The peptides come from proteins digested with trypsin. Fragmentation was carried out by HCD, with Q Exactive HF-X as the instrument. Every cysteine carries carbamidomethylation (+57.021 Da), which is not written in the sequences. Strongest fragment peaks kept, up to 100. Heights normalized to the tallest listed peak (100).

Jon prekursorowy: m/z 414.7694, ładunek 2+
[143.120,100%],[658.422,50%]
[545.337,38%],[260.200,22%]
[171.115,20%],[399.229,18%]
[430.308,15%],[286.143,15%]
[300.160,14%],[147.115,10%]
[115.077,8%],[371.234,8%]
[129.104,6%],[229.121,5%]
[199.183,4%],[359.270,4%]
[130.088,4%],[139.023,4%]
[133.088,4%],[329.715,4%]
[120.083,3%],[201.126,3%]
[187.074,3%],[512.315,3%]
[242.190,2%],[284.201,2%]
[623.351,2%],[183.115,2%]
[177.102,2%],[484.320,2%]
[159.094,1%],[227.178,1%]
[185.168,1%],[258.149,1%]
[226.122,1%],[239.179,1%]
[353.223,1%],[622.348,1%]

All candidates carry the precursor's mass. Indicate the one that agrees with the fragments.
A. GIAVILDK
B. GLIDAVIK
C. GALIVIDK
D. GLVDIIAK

B; GLIDAVIK.

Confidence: 0.99
What each peak is:
  143.120 a2
  658.422 y6
  545.337 y5
  260.200 y2
  171.115 b2
  399.229 b4
  430.308 y4
  286.143 internal DAV
  300.160 internal IDA
  147.115 y1
  371.234 a4
  129.104 y1-H2O
  229.121 internal ID
  199.183 internal LI-CO
  359.270 y3
  130.088 y1-NH3
  329.715 y6²⁺
  201.126 internal ID-CO
  187.074 internal DA
  242.190 y2-H2O
  284.201 b3
  227.178 internal LI